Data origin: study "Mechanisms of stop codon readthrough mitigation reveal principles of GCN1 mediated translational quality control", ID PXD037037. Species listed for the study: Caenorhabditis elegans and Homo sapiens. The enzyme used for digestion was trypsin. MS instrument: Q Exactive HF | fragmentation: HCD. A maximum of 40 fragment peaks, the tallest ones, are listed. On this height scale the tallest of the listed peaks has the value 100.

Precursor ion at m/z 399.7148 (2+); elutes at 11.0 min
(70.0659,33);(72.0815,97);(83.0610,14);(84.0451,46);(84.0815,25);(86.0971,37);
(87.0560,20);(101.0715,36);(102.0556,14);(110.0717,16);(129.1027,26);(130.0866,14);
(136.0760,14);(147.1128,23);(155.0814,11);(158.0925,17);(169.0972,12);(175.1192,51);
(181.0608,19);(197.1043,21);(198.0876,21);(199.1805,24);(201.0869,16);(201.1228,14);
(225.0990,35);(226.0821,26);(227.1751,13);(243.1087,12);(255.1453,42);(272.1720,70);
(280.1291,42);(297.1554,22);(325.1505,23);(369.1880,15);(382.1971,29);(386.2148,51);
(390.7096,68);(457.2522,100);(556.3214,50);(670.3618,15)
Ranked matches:
- QNVANPR - 99%
PTMs: none | Chemical formula: C32H55N13O11 | Monoisotopic mass: 797.4144 Da | Mass error: +0.8 ppm | Bonds covered: 6 of 6 | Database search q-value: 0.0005 | Protein match: Eukaryotic translation initiation factor 3 subunit C (eif-3.C, O02328) | Protein's organism: Caenorhabditis elegans | Neutral mass: 797.415 Da | Order taken from the database: none
Ion assignments:
ion	m/z
imm(P)	70.0659
imm(V)	72.0815
imm(Q-NH3)	84.0451
imm(N)	87.0560
a1	101.0715
y1-NH3	158.0925
y1	175.1192
b2-H2O	225.0990
b2-NH3	226.0821
b2	243.1087
y2-NH3	255.1453
y2	272.1720
b3-NH3	325.1505
y3-NH3	369.1880
y3	386.2148
precursor-H2O^2	390.7096
y4	457.2522
y5	556.3214
y6	670.3618